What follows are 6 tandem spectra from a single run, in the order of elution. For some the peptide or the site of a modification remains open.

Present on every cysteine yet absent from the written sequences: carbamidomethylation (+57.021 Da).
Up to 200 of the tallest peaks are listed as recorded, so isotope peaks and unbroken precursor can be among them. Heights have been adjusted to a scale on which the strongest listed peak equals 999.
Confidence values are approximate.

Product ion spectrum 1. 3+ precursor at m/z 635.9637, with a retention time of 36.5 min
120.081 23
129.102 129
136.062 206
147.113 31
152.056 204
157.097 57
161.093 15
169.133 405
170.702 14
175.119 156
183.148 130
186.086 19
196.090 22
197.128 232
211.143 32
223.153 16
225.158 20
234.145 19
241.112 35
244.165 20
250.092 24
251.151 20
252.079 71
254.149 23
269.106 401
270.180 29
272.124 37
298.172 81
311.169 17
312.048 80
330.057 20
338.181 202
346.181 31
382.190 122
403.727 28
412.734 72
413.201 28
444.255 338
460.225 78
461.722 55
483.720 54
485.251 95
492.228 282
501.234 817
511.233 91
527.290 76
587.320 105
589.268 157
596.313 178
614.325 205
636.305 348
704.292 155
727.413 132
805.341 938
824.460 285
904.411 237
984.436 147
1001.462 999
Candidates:
- MHIEKDETPLST(ph)PTAR - 90%
- MHIEKDETPLS(ph)TPTAR - 10%
Fragment assignments (top candidate):
- 175.119: y1
- 241.112: a2
- 269.106: b2
- 382.190: b3
- 412.734: y8-H3PO4^2
- 444.255: y4
- 461.722: y8^2
- 483.720: b8-H2O^2
- 511.233: b4
- 527.290: y5-H3PO4
- 614.325: y6-H3PO4
- 727.413: y7-H3PO4
- 824.460: y8-H3PO4
- 984.436: b8

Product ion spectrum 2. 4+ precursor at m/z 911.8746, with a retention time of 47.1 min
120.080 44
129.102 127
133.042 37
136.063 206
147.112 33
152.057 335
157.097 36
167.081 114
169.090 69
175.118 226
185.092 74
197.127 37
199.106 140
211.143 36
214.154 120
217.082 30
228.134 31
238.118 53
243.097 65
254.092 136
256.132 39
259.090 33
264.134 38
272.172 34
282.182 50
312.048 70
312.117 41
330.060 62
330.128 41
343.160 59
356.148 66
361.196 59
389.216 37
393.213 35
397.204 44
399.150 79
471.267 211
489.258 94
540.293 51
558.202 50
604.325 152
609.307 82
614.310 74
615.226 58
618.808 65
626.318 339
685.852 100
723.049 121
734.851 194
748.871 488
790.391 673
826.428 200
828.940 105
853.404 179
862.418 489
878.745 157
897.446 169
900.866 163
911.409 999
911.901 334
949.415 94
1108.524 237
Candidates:
- TGPTSGLCPSASPEEDEESEDY(ph)QNSASIHQWR - 50%
- TGPTSGLCPSASPEEDEESEDYQNS(ph)ASIHQWR - 15%
- TGPTSGLCPSASPEEDEES(ph)EDYQNSASIHQWR - 10%
- TGPTSGLCPSAS(ph)PEEDEESEDYQNSASIHQWR - 10%
Fragment assignments (top candidate):
- 133.042: imm(C(cam))
- 175.118: y1
- 228.134: a3
- 238.118: b3-H2O
- 256.132: b3
- 343.160: int. GPTS
- 361.196: y2
- 489.258: y3
- 614.310: b7
- 626.318: y4
- 826.428: y6
- 853.404: b9-H2O
- 900.866: y14^2

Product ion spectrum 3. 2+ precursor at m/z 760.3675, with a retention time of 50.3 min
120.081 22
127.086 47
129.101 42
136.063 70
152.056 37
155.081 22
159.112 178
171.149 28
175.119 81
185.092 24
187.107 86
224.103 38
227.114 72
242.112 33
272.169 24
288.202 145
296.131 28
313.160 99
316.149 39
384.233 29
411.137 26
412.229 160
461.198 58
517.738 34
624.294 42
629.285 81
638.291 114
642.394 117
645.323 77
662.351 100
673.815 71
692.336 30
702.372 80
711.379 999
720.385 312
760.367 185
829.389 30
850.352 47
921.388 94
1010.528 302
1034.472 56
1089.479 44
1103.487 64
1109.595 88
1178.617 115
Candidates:
- SRS(ph)VPVSFYEIR - 95%
- S(ph)RSVPVSFYEIR - 5%
Fragment assignments (top candidate):
- 120.081: imm(F)
- 159.112: int. VS-CO
- 175.119: y1
- 187.107: int. VS
- 227.114: b2-NH3
- 288.202: y2
- 313.160: b3-H3PO4
- 411.137: b3
- 412.229: b4-H3PO4
- 711.379: parent-H3PO4^2
- 760.367: parent^2
- 1010.528: y8
- 1103.487: b9
- 1109.595: y9
- 1178.617: y10-H3PO4

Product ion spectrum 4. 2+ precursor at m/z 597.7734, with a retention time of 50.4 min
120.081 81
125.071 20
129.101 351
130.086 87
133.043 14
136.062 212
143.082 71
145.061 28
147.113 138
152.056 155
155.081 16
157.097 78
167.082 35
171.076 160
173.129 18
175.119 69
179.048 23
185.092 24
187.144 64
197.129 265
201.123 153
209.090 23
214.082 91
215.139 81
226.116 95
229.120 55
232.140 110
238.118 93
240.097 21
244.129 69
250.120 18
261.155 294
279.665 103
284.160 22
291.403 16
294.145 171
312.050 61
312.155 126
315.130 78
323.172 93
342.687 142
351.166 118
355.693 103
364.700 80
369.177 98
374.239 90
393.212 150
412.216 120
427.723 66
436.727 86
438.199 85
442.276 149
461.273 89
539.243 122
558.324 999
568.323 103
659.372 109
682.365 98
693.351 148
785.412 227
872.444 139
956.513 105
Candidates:
- (pyro)-QLSGS(ph)TPSLNK - 98%
Fragment assignments:
- 129.101: y1-H2O
- 130.086: y1-NH3
- 145.061: int. SG
- 147.113: y1
- 157.097: int. PS-CO
- 167.082: int. PS-H2O
- 173.129: int. LS-CO
- 185.092: int. PS
- 197.129: a2
- 201.123: int. LS
- 244.129: y2-NH3
- 261.155: y2
- 279.665: y5^2
- 284.160: a3
- 294.145: b3-H2O
- 312.155: b3
- 351.166: b4-H2O
- 364.700: y7-H3PO4^2
- 369.177: b4
- 374.239: y3
- 393.212: y8-H3PO4^2
- 412.216: int. PSLN
- 436.727: y9-H3PO4^2
- 438.199: b5-H3PO4
- 461.273: y4
- 539.243: b6-H3PO4
- 558.324: y5
- 659.372: y6
- 785.412: y8-H3PO4
- 872.444: y9-H3PO4

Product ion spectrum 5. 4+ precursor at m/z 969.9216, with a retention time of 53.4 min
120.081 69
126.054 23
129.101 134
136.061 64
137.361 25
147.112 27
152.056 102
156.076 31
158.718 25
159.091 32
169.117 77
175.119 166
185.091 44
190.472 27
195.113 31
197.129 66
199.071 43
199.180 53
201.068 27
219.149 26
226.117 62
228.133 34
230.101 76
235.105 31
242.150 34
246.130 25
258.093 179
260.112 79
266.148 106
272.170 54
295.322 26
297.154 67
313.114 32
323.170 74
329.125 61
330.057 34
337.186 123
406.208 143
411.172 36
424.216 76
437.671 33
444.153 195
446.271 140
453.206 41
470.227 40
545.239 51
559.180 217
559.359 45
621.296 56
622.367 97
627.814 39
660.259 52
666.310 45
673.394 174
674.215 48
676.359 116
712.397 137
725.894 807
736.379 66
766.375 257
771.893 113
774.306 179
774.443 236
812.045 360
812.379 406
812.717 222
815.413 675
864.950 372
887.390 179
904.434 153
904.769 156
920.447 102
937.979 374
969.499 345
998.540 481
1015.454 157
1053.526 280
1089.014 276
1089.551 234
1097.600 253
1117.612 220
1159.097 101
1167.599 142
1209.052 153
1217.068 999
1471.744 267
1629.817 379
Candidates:
- KS(ph)MSEDGGLQESNPCADDFVSASTADVSHTNLGTIR - 55%
- KSMS(ph)EDGGLQESNPCADDFVSASTADVSHTNLGTIR - 45%
Fragment assignments (top candidate):
- 120.081: imm(F)
- 175.119: y1
- 228.133: int. NL
- 242.150: int. LQ
- 258.093: int. PC
- 329.125: int. PCA
- 444.153: int. PCAD
- 446.271: y4
- 545.239: b5-H3PO4
- 559.180: int. PCADD
- 559.359: y5
- 660.259: b6-H3PO4
- 673.394: y6
- 736.379: y14^2
- 771.893: y15^2
- 774.306: b8-H3PO4
- 774.443: y7
- 812.045: y23^3
- 812.379: y23^3 iso1
- 812.717: y23^3 iso2
- 815.413: y16^2
- 864.950: y17^2
- 887.390: b9-H3PO4
- 998.540: y9
- 1015.454: b10-H3PO4
- 1053.526: y20^2
- 1089.014: y21^2
- 1097.600: y10
- 1209.052: y23-NH3^2
- 1471.744: y14
- 1629.817: y16

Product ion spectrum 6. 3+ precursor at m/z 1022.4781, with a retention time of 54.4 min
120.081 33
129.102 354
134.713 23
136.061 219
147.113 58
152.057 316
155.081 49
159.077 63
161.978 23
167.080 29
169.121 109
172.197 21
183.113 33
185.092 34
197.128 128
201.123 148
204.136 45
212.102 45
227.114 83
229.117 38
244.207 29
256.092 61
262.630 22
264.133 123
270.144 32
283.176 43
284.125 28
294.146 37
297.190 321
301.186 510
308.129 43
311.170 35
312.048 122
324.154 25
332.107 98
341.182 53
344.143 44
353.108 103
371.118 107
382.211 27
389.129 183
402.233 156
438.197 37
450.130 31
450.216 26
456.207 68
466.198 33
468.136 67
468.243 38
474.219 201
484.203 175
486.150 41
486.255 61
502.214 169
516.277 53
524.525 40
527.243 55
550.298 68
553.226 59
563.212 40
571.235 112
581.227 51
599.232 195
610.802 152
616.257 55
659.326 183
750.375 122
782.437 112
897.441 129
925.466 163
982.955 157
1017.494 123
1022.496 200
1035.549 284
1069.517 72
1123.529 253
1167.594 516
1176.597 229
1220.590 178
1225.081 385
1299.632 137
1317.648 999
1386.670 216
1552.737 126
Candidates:
- GTDDLNPVTSTPAKPSS(ph)PPPEFSFNTPGK - 90%
- GTDDLNPVTSTPAKPS(ph)SPPPEFSFNTPGK - 5%
Fragment assignments (top candidate):
- 120.081: imm(F)
- 129.102: y1-H2O
- 147.113: y1
- 155.081: int. PG
- 159.077: b2
- 167.080: int. PS-H2O
- 183.113: int. VT-H2O
- 185.092: int. PS
- 197.128: int. PV
- 201.123: int. VT
- 204.136: y2
- 212.102: int. NP
- 229.117: int. DL
- 256.092: b3-H2O
- 270.144: int. TPA
- 283.176: y3-H2O
- 297.190: int. PAK
- 301.186: y3
- 311.170: int. NPV
- 324.154: int. PPE
- 332.107: int. TDD
- 344.143: int. DDL
- 371.118: b4-H2O
- 389.129: b4
- 402.233: y4
- 474.219: a5
- 484.203: b5-H2O
- 486.255: int. PVTST
- 502.214: b5
- 516.277: y5
- 599.232: b6-NH3
- 610.802: y11^2
- 616.257: b6
- 659.326: y12^2
- 750.375: y7
- 897.441: y8
- 982.955: y18^2
- 1123.529: y10
- 1176.597: y23-H3PO4^2
- 1220.590: y11
- 1299.632: y12-H2O
- 1317.648: y12
- 1386.670: y13-H3PO4

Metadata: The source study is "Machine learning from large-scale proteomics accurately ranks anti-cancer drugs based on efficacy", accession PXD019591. The specimen is from Homo sapiens. The proteins underwent trypsin digestion. Spectrometer: Q Exactive Plus.